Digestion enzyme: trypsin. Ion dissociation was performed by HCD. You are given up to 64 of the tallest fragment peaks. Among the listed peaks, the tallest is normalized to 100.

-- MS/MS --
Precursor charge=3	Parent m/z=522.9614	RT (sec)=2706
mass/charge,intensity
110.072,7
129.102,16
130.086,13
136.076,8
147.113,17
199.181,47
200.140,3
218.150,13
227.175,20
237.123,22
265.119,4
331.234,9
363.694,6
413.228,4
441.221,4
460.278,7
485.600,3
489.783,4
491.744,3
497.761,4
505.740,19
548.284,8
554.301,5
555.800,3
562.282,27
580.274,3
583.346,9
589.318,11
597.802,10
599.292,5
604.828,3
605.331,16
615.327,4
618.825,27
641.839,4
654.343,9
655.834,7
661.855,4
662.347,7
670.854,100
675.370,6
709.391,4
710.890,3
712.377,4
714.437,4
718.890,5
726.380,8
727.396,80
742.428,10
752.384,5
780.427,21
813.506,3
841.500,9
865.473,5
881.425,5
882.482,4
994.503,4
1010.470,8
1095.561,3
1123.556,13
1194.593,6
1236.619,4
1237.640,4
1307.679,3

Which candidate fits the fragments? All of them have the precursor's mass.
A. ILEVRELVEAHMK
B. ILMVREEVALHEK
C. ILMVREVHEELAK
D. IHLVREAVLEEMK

C, ILMVREVHEELAK. Counting the matched b and y ions gives 5 for A, 9 for B, 20 for C and 3 for D.

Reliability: 99%
Ions assigned: 110.072 = immonium H | 129.102 = y1-H2O | 130.086 = y1-NH3 | 147.113 = y1 | 199.181 = a2 | 200.140 = y2-H2O | 218.150 = y2 | 227.175 = b2 | 331.234 = y3 | 363.694 = y6²⁺ | 413.228 = y7²⁺ | 460.278 = y4 | 489.783 = b8²⁺ | 554.301 = b9²⁺ | 555.800 = y9²⁺ | 589.318 = y5 | 605.331 = y10²⁺ | 618.825 = b10²⁺ | 661.855 = y11-H2O²⁺ | 662.347 = y11-NH3²⁺ | 670.854 = y11²⁺ | 675.370 = b11²⁺ | 710.890 = b12²⁺ | 714.437 = a6 | 718.890 = y12-NH3²⁺ | 726.380 = y6 | 727.396 = y12²⁺ | 742.428 = b6 | 813.506 = a7 | 841.500 = b7